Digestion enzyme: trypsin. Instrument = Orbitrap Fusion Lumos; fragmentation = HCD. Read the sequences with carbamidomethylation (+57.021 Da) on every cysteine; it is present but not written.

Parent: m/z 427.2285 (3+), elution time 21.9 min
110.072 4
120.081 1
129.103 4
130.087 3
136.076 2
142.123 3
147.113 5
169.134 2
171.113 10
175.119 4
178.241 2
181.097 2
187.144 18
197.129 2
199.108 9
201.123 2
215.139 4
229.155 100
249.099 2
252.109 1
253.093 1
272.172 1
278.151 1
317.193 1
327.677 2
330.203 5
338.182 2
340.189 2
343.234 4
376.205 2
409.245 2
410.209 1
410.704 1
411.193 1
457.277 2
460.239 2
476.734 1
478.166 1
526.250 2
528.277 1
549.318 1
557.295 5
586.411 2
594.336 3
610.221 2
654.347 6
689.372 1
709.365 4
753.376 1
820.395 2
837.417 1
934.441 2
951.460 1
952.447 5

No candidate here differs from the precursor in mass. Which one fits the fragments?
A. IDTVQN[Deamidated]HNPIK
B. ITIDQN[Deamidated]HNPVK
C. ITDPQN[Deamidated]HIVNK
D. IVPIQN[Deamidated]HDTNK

Final answer: B, ITIDQN[Deamidated]HNPVK.

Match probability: 95%
Fragment assignments:
y1 147.113
y3 343.234
y4 457.277
y5 594.336
y6 709.365
y7 837.417
y8 952.447
y8^2+ 476.734
b2 215.139
y1-H2O 129.103
y1-NH3 130.087
y2-NH3 229.155
y7-NH3 820.395
y7-NH3^2+ 410.704
y8-H2O 934.441
b2-H2O 197.129
a2 187.144
int(HN) 252.109
int(N[Deamidated]H) 253.093
Imm-H 110.072